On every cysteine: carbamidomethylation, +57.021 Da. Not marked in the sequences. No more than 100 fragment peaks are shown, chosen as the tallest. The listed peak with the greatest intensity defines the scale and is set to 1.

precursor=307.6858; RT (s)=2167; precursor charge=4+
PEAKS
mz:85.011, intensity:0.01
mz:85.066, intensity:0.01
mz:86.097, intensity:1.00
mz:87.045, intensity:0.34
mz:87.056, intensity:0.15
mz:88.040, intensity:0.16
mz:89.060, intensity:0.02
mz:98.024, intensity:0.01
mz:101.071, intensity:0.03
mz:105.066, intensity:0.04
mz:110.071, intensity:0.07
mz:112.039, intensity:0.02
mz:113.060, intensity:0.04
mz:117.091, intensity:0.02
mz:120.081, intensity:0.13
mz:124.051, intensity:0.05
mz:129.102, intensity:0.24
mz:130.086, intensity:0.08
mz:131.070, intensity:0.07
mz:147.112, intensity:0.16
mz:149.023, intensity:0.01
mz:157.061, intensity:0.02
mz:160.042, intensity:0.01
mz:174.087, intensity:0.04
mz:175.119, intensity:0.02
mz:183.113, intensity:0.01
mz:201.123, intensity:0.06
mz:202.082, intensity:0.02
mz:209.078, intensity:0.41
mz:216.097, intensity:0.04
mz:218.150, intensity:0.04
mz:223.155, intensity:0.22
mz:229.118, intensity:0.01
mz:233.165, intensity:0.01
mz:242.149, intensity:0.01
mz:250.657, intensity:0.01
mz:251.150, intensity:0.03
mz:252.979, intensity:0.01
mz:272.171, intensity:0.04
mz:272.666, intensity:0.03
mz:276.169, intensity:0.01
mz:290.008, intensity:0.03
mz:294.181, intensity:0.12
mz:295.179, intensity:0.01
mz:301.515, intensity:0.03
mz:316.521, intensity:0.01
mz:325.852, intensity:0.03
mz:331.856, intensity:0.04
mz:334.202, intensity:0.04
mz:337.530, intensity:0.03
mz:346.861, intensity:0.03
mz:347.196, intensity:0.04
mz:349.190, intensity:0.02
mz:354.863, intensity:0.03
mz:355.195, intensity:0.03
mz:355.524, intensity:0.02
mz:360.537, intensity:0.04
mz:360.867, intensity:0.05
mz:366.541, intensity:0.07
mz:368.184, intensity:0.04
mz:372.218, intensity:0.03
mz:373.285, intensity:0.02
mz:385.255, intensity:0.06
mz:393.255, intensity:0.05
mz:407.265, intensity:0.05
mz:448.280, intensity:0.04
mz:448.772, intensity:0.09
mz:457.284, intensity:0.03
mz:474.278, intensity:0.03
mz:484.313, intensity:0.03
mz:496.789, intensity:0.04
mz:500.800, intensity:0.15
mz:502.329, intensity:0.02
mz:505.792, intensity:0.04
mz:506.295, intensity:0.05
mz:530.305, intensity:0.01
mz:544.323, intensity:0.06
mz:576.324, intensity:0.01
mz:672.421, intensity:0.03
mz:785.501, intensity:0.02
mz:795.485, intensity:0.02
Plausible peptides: {"INSQLKHIFK": "99%"}
Molecular formula: C57H94N16O14
Calculated mass: 1226.7135 Da
Cleavages seen: 9 of 9
Protein: Kinesin-like protein KIF11 (KIF11, P52732)
Residues: 650-659
Protein's organism: Homo sapiens
Residues whose order the peaks leave open: none
Labelled peaks:
86.097 → imm L/I
87.056 → imm N
101.071 → imm Q
110.071 → imm H
120.081 → imm F
129.102 → y1-H2O
130.086 → y1-NH3
147.112 → y1
174.087 → internal NS-CO
202.082 → internal NS
216.097 → internal SQ
223.155 → internal HI-CO
242.149 → internal QL
251.150 → internal HI
272.666 → y4 2+
276.169 → y2-H2O
294.181 → y2
334.202 → y8 3+
372.218 → y9 3+
393.255 → y6 2+
407.265 → y3
448.772 → y7-NH3 2+
457.284 → y7 2+
500.800 → y8 2+
544.323 → y4
672.421 → y5
785.501 → y6

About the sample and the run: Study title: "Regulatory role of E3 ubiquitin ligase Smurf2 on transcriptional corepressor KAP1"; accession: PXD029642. Source organism: Homo sapiens. Proteolysis: trypsin. The fragmentation method was HCD, and the measurements were made on Q Exactive.